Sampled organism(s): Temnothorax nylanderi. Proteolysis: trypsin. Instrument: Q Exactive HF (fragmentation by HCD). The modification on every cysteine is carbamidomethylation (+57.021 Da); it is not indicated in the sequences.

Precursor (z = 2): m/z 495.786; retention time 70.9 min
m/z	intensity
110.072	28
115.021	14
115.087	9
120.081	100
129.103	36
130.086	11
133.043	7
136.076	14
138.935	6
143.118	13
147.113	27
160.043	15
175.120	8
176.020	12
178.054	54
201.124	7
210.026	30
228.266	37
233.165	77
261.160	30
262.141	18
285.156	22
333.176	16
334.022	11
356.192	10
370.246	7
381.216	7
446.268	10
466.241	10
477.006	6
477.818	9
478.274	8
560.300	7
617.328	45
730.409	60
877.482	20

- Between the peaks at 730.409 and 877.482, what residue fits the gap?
  Taking the difference yields 147.073, in agreement with phenylalanine (F), residue mass 147.068.

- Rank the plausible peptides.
  IFIGNLADK, probability 0.99

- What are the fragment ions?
  120.081: immonium F, 129.103: y(1)-H2O, 130.086: y(1)-NH3, 147.113: y(1), 233.165: a(2), 261.160: b(2), 262.141: y(2), 285.156: internal-IGN, 333.176: y(3), 356.192: internal-GNLA, 446.268: y(4), 560.300: y(5), 617.328: y(6), 730.409: y(7), 877.482: y(8)

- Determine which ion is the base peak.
  The peak at m/z 120.081 belongs to immonium F, i.e. the immonium ion of phenylalanine.

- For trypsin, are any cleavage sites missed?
  None.

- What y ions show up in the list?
  y1, y2, y3, y4, y5, y6, y7 and y8.

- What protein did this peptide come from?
  RNA-binding protein lark isoform X1 (LOC112462740, A0A6J1QUY4, Temnothorax curvispinosus), residues 12 to 20.